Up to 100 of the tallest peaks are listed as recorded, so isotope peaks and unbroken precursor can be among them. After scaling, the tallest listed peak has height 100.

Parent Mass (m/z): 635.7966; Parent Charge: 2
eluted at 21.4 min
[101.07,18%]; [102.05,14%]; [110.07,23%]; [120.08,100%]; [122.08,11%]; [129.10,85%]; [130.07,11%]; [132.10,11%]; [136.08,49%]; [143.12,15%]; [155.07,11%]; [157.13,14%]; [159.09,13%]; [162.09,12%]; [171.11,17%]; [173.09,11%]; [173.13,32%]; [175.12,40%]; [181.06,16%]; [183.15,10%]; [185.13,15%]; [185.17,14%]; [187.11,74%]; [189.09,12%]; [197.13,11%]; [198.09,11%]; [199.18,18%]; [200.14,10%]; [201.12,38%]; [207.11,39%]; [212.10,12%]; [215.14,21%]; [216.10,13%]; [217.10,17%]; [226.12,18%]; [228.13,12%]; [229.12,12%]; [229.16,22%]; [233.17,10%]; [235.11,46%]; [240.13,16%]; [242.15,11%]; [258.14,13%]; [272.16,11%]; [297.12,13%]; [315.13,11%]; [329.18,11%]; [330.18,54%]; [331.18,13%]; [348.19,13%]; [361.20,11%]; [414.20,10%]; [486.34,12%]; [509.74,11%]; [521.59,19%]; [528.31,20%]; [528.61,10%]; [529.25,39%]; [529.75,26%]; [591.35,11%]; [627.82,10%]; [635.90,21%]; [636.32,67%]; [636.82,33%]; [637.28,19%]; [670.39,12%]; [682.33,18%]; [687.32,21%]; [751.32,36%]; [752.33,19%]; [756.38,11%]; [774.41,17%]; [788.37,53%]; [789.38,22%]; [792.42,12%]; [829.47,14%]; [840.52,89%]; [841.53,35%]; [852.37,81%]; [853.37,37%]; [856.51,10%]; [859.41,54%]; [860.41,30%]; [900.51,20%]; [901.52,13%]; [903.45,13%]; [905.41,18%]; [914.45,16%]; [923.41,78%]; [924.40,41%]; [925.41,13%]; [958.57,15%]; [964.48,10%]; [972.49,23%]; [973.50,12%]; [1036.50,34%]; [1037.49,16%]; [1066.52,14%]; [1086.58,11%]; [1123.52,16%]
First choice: FSLATNEM[+15.9949]WR (almost certain)
Monoisotopic mass: 1269.5812 Da
Backbone bonds with an ion: 7 of 9
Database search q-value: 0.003
Protein match: Single-stranded DNA-binding protein, mitochondrial (SSBP1, Q04837)
Species: Homo sapiens
Residues the ladder does not order: N6-M8
Assigned peaks:
ion	m/z
immonium E	102.05
immonium F	120.08
immonium W	159.09
y1	175.12
a2	207.11
b2-H2O	217.10
b2	235.11
SLA internal	272.16
b3-H2O	330.18
b3-H2O M+1	331.18
b3	348.19
y2	361.20
y8-H2O^2	509.74
y5-CH4SO	687.32
y5	751.32
y5 M+1	752.33
y6-CH4SO	788.37
y6	852.37
y6 M+1	853.37
y7-CH4SO	859.41
y7-CH4SO M+1	860.41
y7	923.41
y7 M+1	924.40
y7 M+2	925.41
y8-CH4SO	972.49
y8	1036.50
y9	1123.52

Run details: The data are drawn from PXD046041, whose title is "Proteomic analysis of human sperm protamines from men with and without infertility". The sample material stems from Homo sapiens. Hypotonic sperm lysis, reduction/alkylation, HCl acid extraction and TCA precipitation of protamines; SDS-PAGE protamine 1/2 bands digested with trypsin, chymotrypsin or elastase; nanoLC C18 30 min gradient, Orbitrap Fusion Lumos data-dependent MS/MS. Recorded for this sample: material: sperm; extract: acid-extracted protamines, gel bands of protamine 1 and 2. Digest: trypsin. Instrument | Orbitrap Fusion Lumos.